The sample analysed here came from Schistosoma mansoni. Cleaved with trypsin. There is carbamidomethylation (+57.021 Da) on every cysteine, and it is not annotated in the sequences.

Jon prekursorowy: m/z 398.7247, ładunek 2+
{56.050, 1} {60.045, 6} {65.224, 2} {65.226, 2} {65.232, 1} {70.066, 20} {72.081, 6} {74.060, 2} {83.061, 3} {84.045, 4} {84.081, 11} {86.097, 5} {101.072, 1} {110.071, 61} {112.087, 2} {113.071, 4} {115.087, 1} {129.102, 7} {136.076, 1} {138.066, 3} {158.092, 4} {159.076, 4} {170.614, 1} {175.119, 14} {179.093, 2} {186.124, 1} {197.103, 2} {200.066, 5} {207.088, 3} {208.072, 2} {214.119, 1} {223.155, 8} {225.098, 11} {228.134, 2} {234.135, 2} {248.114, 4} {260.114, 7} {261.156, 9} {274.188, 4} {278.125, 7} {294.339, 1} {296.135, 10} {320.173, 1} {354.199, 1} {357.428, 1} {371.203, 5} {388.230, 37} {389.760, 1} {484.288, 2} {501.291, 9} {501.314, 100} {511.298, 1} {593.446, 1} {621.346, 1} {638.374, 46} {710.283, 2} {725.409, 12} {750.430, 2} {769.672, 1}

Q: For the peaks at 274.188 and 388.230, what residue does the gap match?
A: The interval measures 114.042 and matches asparagine (N), residue mass 114.043.

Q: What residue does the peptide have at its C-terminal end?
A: Arginine, i.e. R.

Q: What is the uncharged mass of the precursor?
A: M = (m/z − 1.00728) × 2 = 795.435 Da.

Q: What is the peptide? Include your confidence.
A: ASHLNVR
Certainty: firm

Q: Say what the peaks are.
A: {"501.314": "y4", "110.071": "imm H", "638.374": "y5", "388.230": "y3", "175.119": "y1", "725.409": "y6", "225.098": "internal-SH", "296.135": "b3", "278.125": "b3-H2O", "60.045": "imm S", "72.081": "imm V", "371.203": "y3-NH3", "86.097": "imm L/I", "158.092": "y1-NH3", "274.188": "y2", "159.076": "b2", "207.088": "internal-SH-H2O", "197.103": "internal-SH-CO", "484.288": "y4-NH3", "112.087": "imm R-NH3", "228.134": "internal-LN", "186.124": "internal-NV-CO", "214.119": "internal-NV", "354.199": "y6-H2O++", "621.346": "y5-NH3"}